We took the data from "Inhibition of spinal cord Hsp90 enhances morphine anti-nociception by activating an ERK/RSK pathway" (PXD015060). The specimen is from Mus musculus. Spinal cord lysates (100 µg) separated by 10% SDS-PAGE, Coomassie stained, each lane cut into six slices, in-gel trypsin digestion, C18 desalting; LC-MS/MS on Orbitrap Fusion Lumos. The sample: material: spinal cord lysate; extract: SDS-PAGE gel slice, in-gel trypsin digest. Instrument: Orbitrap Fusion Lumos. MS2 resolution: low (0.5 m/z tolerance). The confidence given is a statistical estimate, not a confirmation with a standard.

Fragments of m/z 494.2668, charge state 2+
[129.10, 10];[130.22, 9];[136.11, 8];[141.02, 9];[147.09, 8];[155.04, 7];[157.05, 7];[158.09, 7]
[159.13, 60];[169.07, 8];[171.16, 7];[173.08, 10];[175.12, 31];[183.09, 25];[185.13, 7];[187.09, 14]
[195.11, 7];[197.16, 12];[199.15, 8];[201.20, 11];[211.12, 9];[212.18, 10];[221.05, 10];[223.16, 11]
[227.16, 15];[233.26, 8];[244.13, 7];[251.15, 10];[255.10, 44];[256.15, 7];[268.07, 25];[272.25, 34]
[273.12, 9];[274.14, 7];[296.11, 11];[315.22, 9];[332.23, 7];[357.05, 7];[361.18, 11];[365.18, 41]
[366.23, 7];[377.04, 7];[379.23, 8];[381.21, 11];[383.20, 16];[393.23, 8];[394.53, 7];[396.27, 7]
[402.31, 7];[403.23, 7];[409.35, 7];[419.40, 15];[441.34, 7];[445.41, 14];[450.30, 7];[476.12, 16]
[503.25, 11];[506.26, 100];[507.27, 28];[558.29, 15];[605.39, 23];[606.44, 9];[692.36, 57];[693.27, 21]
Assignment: [-17.0265]-QAISVSFPR - very high
Monoisotopic mass: 986.5185 Da; Error: +0.5 ppm; Explained intensity: 51%; Residues whose order the peaks leave open: Q1-A2, S6-F7
Identified fragments: a(2) (155.04), y(1)-H2O (157.05), y(1) (175.12), b(2) (183.09), y(2)-NH3 (255.10), a(3) (268.07), y(2) (272.25), b(3) (296.11), b(4)-H2O (365.18), b(4) (383.20), y(3)-NH3 (402.31), y(7)^2 (403.23), y(4) (506.26), y(4) 13C (507.27), y(5) (605.39), y(5) 13C (606.44), y(6) (692.36), y(6) 13C (693.27)